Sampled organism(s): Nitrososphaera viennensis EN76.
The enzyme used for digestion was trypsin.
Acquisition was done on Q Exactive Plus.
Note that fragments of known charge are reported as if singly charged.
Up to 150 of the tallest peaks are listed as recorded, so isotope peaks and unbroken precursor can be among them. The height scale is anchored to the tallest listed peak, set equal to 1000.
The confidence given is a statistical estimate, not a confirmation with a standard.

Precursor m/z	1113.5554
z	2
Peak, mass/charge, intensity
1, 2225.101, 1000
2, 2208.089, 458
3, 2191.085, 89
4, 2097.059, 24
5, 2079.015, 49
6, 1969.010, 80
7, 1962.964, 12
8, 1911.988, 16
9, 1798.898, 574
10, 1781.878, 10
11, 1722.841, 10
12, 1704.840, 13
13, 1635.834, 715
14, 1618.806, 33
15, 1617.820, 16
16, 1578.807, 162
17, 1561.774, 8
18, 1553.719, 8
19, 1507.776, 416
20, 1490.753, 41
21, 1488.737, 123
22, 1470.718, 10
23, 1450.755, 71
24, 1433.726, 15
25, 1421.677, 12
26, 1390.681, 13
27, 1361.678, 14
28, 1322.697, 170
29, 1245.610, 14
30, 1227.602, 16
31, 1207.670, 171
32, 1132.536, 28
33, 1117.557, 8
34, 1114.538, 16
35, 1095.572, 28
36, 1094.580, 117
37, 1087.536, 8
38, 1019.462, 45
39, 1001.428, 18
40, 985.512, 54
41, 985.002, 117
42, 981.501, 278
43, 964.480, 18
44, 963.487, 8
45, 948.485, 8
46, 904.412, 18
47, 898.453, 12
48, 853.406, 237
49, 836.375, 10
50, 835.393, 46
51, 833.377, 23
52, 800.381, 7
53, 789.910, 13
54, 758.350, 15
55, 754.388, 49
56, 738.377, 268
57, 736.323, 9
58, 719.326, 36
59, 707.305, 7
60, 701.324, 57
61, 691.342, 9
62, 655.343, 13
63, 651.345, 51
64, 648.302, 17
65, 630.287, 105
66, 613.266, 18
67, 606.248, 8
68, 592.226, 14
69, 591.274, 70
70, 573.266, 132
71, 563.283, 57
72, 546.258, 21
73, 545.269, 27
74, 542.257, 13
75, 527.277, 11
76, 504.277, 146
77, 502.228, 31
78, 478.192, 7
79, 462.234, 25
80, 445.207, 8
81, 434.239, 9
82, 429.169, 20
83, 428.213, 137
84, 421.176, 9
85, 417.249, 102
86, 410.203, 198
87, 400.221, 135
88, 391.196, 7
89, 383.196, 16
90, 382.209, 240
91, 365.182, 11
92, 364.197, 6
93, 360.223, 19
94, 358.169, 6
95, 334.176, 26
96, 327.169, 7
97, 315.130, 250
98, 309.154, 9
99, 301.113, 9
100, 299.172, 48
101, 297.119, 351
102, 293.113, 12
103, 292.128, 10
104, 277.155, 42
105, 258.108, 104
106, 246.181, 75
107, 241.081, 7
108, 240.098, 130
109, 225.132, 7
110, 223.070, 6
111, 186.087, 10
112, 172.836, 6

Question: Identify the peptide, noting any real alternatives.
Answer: EQGLYGAGQDLLKDSFSGNVK [0.99]

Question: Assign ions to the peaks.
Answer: y16 1635.834 | y17 1798.898 | y14 1507.776 | b3-H2O 297.119 | y9 981.501 | y7 738.377 | b3 315.130 | y8 853.406 | b4-H2O 410.203 | y11 1207.670 | y12 1322.697 | y15 1578.807 | y5 504.277 | b4 428.213 | y4-NH3 400.221 | b5-H2O 573.266 | b2-H2O 240.098 | b14 1488.737 | y10 1094.580 | y19++ 985.002 | b6-H2O 630.287 | b2 258.108 | y4 417.249 | y19 1969.010 | y2 246.181 | y13 1450.755 | b5 591.274 | a5 563.283 | b7-H2O 701.324 | y19++ iso1 985.512 | y6 651.345 | y14++ 754.388 | internal QGL 299.172 | y8-H2O 835.393 | internal LY 277.155 | y14-NH3 1490.753 | b7 719.326 | y16-NH3 1618.806 | b11 1132.536 | internal GLY 334.176 | internal QGLY 462.234 | y20 2097.059 | y3 360.223 | y9-NH3 964.480 | b10-H2O 1001.428 | b9 904.412 | b6 648.302 | y16-H2O 1617.820 | y18 1911.988 | b12-H2O 1227.602 | b8-H2O 758.350 | y13-NH3 1433.726 | b12 1245.610 | y15++ 789.910 | b16-H2O 1704.840 | b14-H2O 1470.718 | b16 1722.841 | internal YGA 292.128 | y8-NH3 836.375 | internal QG 186.087 | y17-NH3 1781.878 | internal GQD 301.113 | a7 691.342 | y9-H2O 963.487 | y15-NH3 1561.774 | b2-NH3 241.081 | internal GLYG 391.196 | internal SGNV 358.169

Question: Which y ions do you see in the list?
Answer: y2, y3, y4, y5, y6, y7, y8, y9, y10, y11, y12, y13, y14, y15, y16, y17, y18, y19 and y20.

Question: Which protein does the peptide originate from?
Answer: Fructose-1,6-bisphosphate aldolase/phosphatase (fbp, A0A060HR72), residues 85 to 105.